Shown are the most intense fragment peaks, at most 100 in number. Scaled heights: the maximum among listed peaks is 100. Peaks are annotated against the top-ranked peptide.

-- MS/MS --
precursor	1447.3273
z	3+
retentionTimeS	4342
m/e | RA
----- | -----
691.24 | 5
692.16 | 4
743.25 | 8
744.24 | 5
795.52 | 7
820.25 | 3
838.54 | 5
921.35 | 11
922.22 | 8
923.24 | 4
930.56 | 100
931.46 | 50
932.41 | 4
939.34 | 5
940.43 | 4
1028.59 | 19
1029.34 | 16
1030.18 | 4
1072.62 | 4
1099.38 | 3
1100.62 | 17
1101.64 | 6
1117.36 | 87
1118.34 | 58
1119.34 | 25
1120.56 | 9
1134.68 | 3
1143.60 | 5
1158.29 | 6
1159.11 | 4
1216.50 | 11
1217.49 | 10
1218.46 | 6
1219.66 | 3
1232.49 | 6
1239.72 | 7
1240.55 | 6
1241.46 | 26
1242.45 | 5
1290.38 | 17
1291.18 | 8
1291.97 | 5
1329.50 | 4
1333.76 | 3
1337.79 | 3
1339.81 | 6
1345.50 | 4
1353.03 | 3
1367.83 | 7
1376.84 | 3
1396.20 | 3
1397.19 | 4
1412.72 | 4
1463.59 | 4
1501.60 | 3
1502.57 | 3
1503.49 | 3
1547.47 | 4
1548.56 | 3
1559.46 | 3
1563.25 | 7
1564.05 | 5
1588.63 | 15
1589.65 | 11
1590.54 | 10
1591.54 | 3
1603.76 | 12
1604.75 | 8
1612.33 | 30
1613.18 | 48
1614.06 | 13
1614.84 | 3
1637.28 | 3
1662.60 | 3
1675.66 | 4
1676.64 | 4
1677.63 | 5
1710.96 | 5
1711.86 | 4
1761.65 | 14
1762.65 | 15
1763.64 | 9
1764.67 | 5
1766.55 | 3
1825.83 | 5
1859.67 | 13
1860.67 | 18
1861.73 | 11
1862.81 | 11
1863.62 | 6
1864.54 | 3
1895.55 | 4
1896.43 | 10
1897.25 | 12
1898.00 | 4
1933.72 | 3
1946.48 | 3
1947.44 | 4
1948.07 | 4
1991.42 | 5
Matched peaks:
| m/z | ion |
|---|---|
| 691.24 | y6 |
| 820.25 | y7 |
| 921.35 | y8 |
| 922.22 | y8 isotope |
| 930.56 | y17^2+ |
| 939.34 | b7 |
| 1028.59 | y19^2+ |
| 1100.62 | y21^2+ |
| 1117.36 | y10 |
| 1118.34 | y10 isotope |
| 1216.50 | y11 |
| 1217.49 | y11 isotope |
| 1241.46 | b22^2+ |
| 1290.38 | y24^2+ |
| 1397.19 | y26^2+ |
| 1588.63 | y14 |
| 1589.65 | y14 isotope |
| 1612.33 | b29^2+ |
| 1662.60 | b14 |
| 1675.66 | y15 |
| 1676.64 | y15 isotope |
| 1761.65 | b15 |
| 1762.65 | y16 |
| 1763.64 | y16 isotope |
| 1859.67 | y17 |
| 1860.67 | y17 isotope |
| 1933.72 | b35^2+ |
| 1991.42 | b36^2+ |
Top hit: [Carbamidomethyl]-VEYTPYEEGVHSVDVTYDGSPVPSSPFQVPVTEGC[Carbamidomethyl]DPSR, 60%; alternatively VE[Carbamidomethyl]YTPYEEGVHSVDVTYDGSPVPSSPFQVPVTEGC[Carbamidomethyl]DPSR, 5%
Same sequence; the site is what is uncertain.

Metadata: Proteolysis: trypsin. The technique used to fragment the peptides was CID. Fragment masses are of low resolution, good to about 0.5 m/z.